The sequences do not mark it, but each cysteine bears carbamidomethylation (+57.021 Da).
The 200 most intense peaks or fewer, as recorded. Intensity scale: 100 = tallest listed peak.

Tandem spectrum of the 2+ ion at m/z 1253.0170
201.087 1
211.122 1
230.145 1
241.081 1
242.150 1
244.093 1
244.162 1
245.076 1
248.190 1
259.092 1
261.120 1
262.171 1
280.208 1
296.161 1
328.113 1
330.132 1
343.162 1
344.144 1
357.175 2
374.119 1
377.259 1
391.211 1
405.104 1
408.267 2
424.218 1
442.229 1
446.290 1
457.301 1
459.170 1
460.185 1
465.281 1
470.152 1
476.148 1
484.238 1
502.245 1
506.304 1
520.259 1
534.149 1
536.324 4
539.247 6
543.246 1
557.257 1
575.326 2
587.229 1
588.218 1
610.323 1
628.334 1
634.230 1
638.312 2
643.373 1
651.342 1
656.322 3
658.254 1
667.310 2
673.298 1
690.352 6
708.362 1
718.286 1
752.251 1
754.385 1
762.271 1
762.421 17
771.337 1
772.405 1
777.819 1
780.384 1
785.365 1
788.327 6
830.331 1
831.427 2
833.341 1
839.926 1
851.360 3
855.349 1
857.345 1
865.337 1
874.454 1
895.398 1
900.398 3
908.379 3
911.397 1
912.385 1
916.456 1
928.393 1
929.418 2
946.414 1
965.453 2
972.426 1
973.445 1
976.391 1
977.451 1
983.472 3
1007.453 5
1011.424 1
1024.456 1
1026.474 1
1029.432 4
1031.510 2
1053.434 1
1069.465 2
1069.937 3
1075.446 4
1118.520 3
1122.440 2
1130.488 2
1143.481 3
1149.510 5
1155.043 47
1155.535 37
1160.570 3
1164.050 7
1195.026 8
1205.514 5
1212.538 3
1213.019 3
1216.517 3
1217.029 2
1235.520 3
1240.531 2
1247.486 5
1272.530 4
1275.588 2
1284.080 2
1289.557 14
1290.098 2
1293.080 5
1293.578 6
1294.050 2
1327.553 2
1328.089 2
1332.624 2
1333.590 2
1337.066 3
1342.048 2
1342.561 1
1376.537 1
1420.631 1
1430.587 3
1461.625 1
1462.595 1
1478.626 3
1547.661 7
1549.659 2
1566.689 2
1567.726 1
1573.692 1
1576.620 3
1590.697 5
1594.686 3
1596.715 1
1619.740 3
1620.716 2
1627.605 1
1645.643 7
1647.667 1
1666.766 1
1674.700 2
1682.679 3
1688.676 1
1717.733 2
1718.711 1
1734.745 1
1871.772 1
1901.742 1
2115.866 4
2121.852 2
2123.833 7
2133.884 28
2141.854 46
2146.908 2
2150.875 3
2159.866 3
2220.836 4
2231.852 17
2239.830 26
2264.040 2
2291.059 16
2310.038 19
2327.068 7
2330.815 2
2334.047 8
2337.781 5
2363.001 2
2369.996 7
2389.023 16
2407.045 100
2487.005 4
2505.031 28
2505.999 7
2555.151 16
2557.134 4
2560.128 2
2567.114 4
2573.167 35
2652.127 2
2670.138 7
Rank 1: TLR(+6)ES(ph)DSAEGDEAES(ph)PEQQVR(+6)
Conf.: 0.55
Could also be: T(ph)LR(+6)ESDSAEGDEAES(ph)PEQQVR(+6) (confidence 0.30)
Taxon: Homo sapiens
Observed mass: 2504.019 Da
Ion assignments under the best match:
280.208: y2
408.267: y3
536.324: y4
762.421: y6
929.418: y7
1430.587: y12
377.259: b3
506.304: b4
673.298: b5
788.327: b6
1075.446: b9
1247.486: b11
1376.537: b12
1576.620: b14
911.397: y7-H2O
912.385: y7-NH3
1031.510: y9-H3PO4
1160.570: y10-H3PO4
1240.531: y10-H2O
1275.588: y11-H3PO4
1332.624: y12-H3PO4
1619.740: y15-H3PO4
1734.745: y16-H3PO4
1901.742: y17-H3PO4
575.326: b5-H3PO4
690.352: b6-H3PO4
857.345: b7-H2O
928.393: b8-H2O
977.451: b9-H3PO4
1149.510: b11-H3PO4
1478.626: b14-H3PO4
1645.643: b15-H3PO4
2505.031: parent

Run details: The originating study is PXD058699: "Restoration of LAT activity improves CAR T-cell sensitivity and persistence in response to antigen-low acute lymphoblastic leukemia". Species sampled: Homo sapiens. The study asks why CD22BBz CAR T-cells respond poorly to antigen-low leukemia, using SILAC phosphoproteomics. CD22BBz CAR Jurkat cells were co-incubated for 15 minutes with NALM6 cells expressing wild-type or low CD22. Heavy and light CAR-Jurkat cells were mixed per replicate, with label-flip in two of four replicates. Digestion enzyme: trypsin. Run on Q Exactive HF-X. Fragment m/z values are singly charged equivalents where a charge could be assigned, and as recorded otherwise.